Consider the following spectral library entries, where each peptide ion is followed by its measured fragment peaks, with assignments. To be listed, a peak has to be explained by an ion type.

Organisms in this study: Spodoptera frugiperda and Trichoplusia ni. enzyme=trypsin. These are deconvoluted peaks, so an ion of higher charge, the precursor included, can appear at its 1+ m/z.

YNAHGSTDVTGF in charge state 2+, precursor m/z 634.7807
110.0716	45% [imm(H)]
120.0810	83% [imm(F)]
131.0814	10% [internal-TG-CO]
136.0758	54% [imm(Y)]
159.0767	27% [internal-TG]
166.0864	100% [y1]
173.1286	14% [internal-VT-CO]
183.1129	6% [internal-VT-H2O]
201.1234	23% [internal-VT]
209.1046	6% [internal-AH]
223.1078	61% [y2]
278.1136	8% [b2]
324.1548	11% [y3]
458.2123	18% [a4]
486.2099	17% [b4]
630.2635	8% [b6]
846.3367	68% [b8]
917.4107	9% [a9]
945.4056	12% [b9]
1028.4408	7% [b10-H2O]
1085.4591	10% [b11-H2O]
P(correct): 99%

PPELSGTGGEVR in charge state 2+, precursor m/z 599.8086
175.1187	70% [y1]
195.1126	21% [b2]
226.0825	28% [internal-GGE-H2O]
244.0928	41% [internal-GGE]
274.1869	72% [y2]
324.1540	33% [b3]
340.1860	23% [internal-PEL]
517.2724	18% [y5]
675.3408	42% [y7]
762.3721	99% [y8]
875.4559	95% [y9]
1004.4984	54% [y10]
1101.5525	100% [y11]
P(correct): 99%

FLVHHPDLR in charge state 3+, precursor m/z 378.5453
110.0715	41% [imm(H)]
120.0809	100% [imm(F)]
158.0922	2% [y1-NH3]
175.1188	11% [y1]
209.1395	5% [internal-VH-CO]
213.0865	1% [internal-PD]
233.1646	17% [a2]
235.1190	2% [internal-HP]
237.1343	16% [internal-VH]
247.1304	4% [internal-HH-CO]
261.1588	4% [b2]
275.1247	11% [internal-HH]
288.2027	65% [y2]
350.1464	4% [internal-HPD]
350.2176	6% [internal-LVH]
374.1924	6% [internal-VHH]
386.2025	2% [y3-NH3]
403.2294	6% [y3]
483.2536	2% [y4-NH3]
487.2052	2% [internal-HHPD]
487.2771	1% [internal-LVHH]
500.2823	32% [y4]
619.3305	3% [y5-H2O]
620.3183	1% [y5-NH3]
637.3407	31% [y5]
774.3992	12% [y6]
873.4707	2% [y7]
P(correct): 99%

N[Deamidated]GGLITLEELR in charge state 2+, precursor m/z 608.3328
143.1179	11% [internal-GL-CO]
145.0607	6% [a2]
158.0923	7% [y1-NH3]
171.1127	7% [internal-GL]
173.0557	19% [b2]
175.1191	26% [y1]
187.1438	5% [internal-IT-CO]
197.1286	4% [internal-IT-H2O]
215.1389	14% [internal-IT]
228.1344	4% [internal-GGL]
230.0771	73% [b3]
243.1337	11% [internal-LE]
271.1761	5% [y2-NH3]
288.2029	27% [y2]
315.1661	47% [a4]
325.1506	4% [b4-H2O]
343.1613	24% [b4]
372.1744	5% [internal-LEE]
417.2458	10% [y3]
428.2499	8% [y7-H2O^2]
546.2907	15% [y4]
659.3734	21% [y5]
760.4191	100% [y6]
873.5029	68% [y7]
986.5901	4% [y8]
P(correct): 98%